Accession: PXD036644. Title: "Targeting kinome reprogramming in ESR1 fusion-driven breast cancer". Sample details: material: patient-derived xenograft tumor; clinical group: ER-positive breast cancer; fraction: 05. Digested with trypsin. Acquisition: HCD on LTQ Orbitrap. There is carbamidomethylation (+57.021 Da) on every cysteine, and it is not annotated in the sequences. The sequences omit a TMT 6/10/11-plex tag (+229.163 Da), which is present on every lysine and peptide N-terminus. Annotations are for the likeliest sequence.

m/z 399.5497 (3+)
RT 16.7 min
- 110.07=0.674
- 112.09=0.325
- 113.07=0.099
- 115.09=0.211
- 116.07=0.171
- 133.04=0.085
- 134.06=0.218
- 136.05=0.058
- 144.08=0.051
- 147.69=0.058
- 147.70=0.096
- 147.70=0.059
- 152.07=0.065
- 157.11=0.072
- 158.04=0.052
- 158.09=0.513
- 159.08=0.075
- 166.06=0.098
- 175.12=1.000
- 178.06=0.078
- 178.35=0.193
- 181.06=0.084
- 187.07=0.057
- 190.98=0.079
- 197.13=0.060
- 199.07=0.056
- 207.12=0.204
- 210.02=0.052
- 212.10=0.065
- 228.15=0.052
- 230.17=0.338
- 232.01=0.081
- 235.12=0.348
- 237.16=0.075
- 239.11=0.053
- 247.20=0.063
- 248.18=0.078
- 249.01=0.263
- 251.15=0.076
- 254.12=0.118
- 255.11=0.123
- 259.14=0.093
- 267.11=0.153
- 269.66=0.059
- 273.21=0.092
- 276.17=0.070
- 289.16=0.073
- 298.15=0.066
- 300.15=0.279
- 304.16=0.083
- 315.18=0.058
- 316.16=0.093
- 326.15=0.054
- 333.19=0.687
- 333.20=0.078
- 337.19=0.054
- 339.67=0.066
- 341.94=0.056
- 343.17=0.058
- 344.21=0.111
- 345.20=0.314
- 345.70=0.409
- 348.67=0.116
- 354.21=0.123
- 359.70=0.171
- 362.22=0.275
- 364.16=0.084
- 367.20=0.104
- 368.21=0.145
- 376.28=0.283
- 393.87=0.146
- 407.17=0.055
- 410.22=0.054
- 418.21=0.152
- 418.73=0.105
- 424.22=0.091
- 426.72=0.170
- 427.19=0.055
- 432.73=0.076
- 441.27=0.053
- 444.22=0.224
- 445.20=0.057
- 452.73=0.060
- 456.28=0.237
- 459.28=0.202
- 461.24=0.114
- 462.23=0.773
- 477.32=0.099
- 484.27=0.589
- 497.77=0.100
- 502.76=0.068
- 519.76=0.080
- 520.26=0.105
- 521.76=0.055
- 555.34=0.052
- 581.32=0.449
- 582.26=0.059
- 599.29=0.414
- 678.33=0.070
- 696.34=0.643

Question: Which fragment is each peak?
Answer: 175.12: y(1), 462.23: y(4), 333.19: y(3), 110.07: imm. H, 696.34: y(6), 484.27: b(2)-NH3, 158.09: y(1)-NH3, 581.32: b(3)-NH3, 599.29: y(5), 235.12: int(PH), 230.17: whole tag, 112.09: imm. R-NH3, 345.20: b(1), 300.15: y(5)(2+), 444.22: y(4)-H2O, 207.12: int(PH-CO), 359.70: b(4)-NH3(2+), 426.72: y(7)(2+), 267.11: int(HE), 418.21: y(7)-NH3(2+), 393.87: parent-NH3(3+), 368.21: b(4)(2+), 348.67: y(6)(2+), 461.24: b(6)(2+), 259.14: y(2)-NH3, 316.16: y(3)-NH3, 424.22: b(5)-NH3(2+), 364.16: int(PHE), 251.15: b(2)(2+), 432.73: b(5)(2+), 159.08: int(GT), 157.11: y(1)-H2O, 678.33: y(6)-H2O, 276.17: y(2), 502.76: b(7)-H2O(2+), 339.67: y(6)-H2O(2+), 452.73: b(6)-NH3(2+), 582.26: y(5)-NH3, 315.18: y(3)-H2O, 187.07: int(EG), 445.20: y(4)-NH3, 239.11: int(HE-CO)

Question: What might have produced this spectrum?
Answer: DRPHEGTR (prob. 99%)

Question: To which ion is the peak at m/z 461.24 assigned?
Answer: The signal at m/z 461.24 is annotated b(6)(2+): the first 6 residues (DRPHEG), charge 2+.